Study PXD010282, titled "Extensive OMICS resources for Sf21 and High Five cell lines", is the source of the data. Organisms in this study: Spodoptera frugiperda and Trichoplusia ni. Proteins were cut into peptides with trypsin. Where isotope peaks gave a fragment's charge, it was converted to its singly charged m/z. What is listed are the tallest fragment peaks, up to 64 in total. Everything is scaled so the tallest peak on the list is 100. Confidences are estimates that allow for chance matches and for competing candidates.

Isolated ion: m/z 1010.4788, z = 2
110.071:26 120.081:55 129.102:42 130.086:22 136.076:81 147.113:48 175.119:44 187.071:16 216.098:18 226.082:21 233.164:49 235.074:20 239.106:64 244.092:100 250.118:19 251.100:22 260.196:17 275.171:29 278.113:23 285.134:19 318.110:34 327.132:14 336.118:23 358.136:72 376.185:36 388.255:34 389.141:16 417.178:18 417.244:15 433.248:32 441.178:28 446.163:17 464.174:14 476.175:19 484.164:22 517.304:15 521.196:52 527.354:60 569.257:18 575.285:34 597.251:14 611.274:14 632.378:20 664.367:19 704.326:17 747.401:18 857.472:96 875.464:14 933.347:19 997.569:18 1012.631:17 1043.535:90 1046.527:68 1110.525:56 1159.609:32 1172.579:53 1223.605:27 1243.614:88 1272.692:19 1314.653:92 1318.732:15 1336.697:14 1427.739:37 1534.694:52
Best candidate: NENYYLLGNGAM[+15.9949]FELGAK
Posterior probability: 99%
Mods: oxidation on M12 | Molecular formula: C90H134N22O29S | Theoretical neutral mass: 2018.9408 Da | Mass error: +1.1 ppm | Share of listed intensity explained: 39% | Bond coverage: 10 of 17 | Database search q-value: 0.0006
Identified fragments: [(120.081, "immonium F"), (129.102, "y1-H2O"), (130.086, "y1-NH3"), (136.076, "immonium Y"), (147.113, "y1"), (216.098, "a2"), (226.082, "b2-H2O"), (244.092, "b2"), (275.171, "y3"), (358.136, "b3"), (388.255, "y4"), (441.178, "internal NYY"), (521.196, "b4"), (664.367, "y6"), (747.401, "y7-CH4SO"), (875.464, "y9-CH4SO"), (1046.527, "y11-CH4SO"), (1110.525, "y11"), (1159.609, "y12-CH4SO"), (1223.605, "y12"), (1272.692, "y13-CH4SO"), (1336.697, "y13")]